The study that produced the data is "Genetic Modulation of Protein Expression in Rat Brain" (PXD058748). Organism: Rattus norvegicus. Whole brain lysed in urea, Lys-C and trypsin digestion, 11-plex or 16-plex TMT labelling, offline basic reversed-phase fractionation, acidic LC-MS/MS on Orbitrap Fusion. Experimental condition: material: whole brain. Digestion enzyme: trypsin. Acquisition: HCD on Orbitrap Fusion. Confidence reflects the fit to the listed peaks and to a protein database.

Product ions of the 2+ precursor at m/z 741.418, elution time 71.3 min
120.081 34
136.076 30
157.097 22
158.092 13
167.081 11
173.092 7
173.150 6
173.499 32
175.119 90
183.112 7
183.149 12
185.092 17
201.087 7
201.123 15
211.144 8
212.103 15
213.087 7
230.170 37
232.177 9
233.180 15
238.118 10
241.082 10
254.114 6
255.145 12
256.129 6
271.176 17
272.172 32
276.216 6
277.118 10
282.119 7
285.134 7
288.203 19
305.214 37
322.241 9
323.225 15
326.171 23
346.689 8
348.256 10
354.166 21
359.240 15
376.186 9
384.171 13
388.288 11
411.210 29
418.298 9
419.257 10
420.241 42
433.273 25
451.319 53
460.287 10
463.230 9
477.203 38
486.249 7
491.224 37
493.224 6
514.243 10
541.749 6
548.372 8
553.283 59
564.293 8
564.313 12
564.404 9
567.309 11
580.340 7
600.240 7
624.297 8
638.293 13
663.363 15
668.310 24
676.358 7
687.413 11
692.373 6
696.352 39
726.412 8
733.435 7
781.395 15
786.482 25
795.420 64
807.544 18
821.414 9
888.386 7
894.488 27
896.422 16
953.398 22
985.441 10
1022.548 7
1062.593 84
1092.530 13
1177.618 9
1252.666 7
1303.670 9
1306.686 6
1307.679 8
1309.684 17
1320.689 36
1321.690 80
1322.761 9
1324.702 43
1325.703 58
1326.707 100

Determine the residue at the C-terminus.
Residue: arginine (R).

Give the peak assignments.
- 120.081: Imm-F
- 158.092: y1-NH3
- 175.119: y1
- 271.176: y2-NH3
- 288.203: y2
- 305.214: cleaved tag
- 359.240: y3
- 376.186: int(FEV)
- 420.241: b1
- 460.287: y4
- 567.309: b2
- 687.413: y6
- 696.352: b3
- 786.482: y7
- 795.420: b4
- 894.488: b5
- 1022.548: b6
- 1062.593: y9

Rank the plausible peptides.
1. (+304.21)-DFEVVQTALR (prob. 0.99)

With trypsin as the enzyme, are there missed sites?
Count: 0.

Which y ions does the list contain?
y1, y2, y3, y4, y6, y7 and y9.